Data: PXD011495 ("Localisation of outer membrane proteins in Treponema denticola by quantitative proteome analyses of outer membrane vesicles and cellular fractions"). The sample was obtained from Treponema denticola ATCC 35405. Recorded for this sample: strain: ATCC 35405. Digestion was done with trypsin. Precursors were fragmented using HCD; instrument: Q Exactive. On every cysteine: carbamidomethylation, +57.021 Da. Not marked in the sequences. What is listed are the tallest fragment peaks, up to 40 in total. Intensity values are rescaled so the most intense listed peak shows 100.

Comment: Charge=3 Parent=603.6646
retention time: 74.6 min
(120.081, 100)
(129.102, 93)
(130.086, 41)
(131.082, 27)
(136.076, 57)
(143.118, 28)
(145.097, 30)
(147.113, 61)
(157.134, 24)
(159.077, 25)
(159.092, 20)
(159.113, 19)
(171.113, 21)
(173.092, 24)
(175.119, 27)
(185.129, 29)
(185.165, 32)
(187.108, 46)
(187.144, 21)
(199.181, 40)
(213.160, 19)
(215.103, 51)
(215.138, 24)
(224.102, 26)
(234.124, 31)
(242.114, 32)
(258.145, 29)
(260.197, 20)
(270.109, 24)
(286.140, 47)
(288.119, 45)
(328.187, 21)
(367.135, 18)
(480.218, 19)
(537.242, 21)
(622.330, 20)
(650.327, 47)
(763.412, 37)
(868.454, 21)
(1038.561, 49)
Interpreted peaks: y_1 (147.113); y_7 (868.454); y_9 (1038.561); b_2 (159.077); y_1-H2O (129.102); y_1-NH3 (130.086); y_2-H2O (258.145); b_3-H2O (242.114); a_2 (131.082); int(TAD-H2O) (270.109); int(ADV) (286.140); int(TAD) (288.119); int(DVL) (328.187); int(DNH) (367.135); int(IDNH) (480.218)
Candidate: ASTADVLIGIDNHLIEK
Est. probability: 90%
PTMs: none
Cleavages seen: 4 of 16
Taxon: Treponema denticola